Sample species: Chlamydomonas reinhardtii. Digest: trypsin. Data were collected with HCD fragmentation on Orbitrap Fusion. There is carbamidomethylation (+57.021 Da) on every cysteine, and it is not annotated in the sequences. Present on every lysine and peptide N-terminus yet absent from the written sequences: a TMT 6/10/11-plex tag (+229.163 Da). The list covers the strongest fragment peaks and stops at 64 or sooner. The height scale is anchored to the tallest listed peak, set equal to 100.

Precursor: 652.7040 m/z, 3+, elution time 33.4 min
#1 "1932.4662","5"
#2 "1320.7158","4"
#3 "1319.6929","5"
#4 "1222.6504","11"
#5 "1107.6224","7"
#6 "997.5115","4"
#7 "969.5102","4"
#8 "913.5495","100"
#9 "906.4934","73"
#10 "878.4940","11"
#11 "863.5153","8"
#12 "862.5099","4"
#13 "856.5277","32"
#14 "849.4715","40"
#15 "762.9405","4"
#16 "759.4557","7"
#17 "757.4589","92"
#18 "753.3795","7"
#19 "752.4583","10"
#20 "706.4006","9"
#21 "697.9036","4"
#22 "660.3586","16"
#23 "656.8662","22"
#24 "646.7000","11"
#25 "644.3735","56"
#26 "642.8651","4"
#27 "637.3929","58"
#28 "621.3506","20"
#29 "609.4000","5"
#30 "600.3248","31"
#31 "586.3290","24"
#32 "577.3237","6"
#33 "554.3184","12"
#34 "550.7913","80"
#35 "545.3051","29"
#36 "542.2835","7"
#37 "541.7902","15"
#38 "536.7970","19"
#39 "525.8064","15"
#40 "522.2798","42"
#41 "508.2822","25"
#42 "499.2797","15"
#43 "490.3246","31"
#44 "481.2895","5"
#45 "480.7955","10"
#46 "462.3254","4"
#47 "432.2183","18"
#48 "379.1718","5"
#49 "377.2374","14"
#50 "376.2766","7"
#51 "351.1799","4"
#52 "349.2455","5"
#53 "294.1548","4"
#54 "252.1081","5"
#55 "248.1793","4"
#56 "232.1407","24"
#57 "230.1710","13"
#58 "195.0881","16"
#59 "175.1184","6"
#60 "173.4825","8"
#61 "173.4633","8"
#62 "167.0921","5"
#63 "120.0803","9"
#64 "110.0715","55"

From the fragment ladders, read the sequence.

Precursor m/z 652.7040 at 3+ works out to 1955.090 Da neutral mass.

With water plus a proton (19.018) as the starting point, the y ladder from the C-terminus reads:
y1 175.1184: +156.1006 = R
y2 232.1407: +57.0223 = G
y4 432.2183: +200.0776 = maybe A + E; order not shown
y5 545.3051: +113.0868 = L/I
y6 644.3735: +99.0684 = V
y7 757.4589: +113.0854 = L/I
y8 856.5277: +99.0688 = V
y9 913.5495: +57.0218 = G
y11 1107.6224: +194.0729 = maybe G + H; order not shown
y12 1222.6504: +115.0280 = D
End of the y ladder to MH+: 733.45 = maybe K(+229.16) + M(+15.99), after taking off the terminal +229.16; order not shown

b series, N-terminal end first, starting from the mass of a proton (1.007):
b1 377.2374: +376.2301 = F with the terminal +229.16
b2 490.3246: +113.0872 = L/I
b3 637.3929: +147.0683 = F
b5 849.4715: +212.0786 = maybe D + P; order not shown
b6 906.4934: +57.0219 = G

From b 637.3929, y 1222.6504 and the neutral mass: 97.06 = P
From b 906.4934, y 913.5495 and the neutral mass: 137.06 = H

Sequence with mass gaps: FLFPDGHGVLVL[200.0776]GR. Mass does not tell L from I, so L stands for either.

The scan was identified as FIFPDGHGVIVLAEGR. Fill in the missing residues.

AE accounts for the 200.0776 gap (calc. 200.080).
Peptide mass: 1955.083 Da (calculated).

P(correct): 0.99
Annotated peaks:
- 175.1184: y1
- 232.1407: y2
- 432.2183: y4
- 545.3051: y5
- 644.3735: y6
- 757.4589: y7
- 856.5277: y8
- 913.5495: y9
- 525.8064: y10++
- 1107.6224: y11
- 554.3184: y11++
- 1222.6504: y12
- 660.3586: y13++
- 377.2374: b1
- 490.3246: b2
- 637.3929: b3
- 849.4715: b5
- 906.4934: b6
- 522.2798: b7++
- 550.7913: b8++
- 600.3248: b9++
- 656.8662: b10++
- 706.4006: b11++
- 762.9405: b12++
- 541.7902: b8-H2O++
- 349.2455: a1
- 462.3254: a2
- 609.4000: a3
- 878.4940: a6
- 646.7000: prec-H2O+++
- 167.0921: int GH-CO
- 195.0881: int GH
- 252.1081: int GHG
- 294.1548: int HGV
- 351.1799: int GHGV
- 110.0715: imm(H)
- 120.0803: imm(F)
- 230.1710: cleaved tag